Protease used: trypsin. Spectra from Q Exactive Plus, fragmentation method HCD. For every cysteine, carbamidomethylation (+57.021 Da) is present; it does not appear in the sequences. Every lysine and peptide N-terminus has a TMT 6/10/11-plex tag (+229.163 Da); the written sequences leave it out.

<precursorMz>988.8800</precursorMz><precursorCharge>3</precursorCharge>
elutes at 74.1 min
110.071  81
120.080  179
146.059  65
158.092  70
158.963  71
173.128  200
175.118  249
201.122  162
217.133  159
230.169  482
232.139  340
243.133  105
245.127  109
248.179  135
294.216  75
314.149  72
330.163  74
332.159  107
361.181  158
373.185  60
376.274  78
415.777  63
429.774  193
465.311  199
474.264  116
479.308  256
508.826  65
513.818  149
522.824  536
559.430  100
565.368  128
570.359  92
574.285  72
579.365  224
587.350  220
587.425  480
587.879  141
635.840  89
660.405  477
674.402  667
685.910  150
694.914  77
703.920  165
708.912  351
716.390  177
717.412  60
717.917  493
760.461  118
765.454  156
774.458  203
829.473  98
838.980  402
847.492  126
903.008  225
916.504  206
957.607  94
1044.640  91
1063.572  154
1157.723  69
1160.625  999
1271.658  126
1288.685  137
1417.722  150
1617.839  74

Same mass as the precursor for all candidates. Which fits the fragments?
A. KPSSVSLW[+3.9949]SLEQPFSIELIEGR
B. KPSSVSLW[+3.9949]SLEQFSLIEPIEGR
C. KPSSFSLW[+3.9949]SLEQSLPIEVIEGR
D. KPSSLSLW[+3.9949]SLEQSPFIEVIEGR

KPSSVSLW[+3.9949]SLEQPFSIELIEGR, candidate A.

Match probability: 90%
Peak identities:
  120.080 imm(F)
  158.092 y1-NH3
  173.128 internal SL-CO
  175.118 y1
  201.122 internal SL
  217.133 internal PF-CO
  230.169 whole tag
  232.139 y2
  243.133 internal LE
  245.127 internal PF
  294.216 b1++
  314.149 internal PFS-H2O
  330.163 internal SLE
  332.159 internal PFS
  361.181 y3
  373.185 internal QPF
  429.774 b4++
  474.264 y4
  479.308 b5++
  513.818 b6-H2O++
  522.824 b6++
  559.430 a1
  570.359 b7-H2O++
  574.285 internal PFSIE
  579.365 b7++
  587.350 y5
  587.425 b1
  635.840 y11-H2O++
  674.402 b8++
  708.912 b9-H2O++
  716.390 y6
  717.917 b9++
  765.454 b10-H2O++
  774.458 b10++
  829.473 y7
  838.980 b11++
  903.008 b12++
  916.504 y8
  957.607 b5
  1044.640 b6
  1063.572 y9
  1157.723 b7
  1160.625 y10
  1271.658 y11-NH3
  1288.685 y11
  1417.722 y12
  1617.839 y14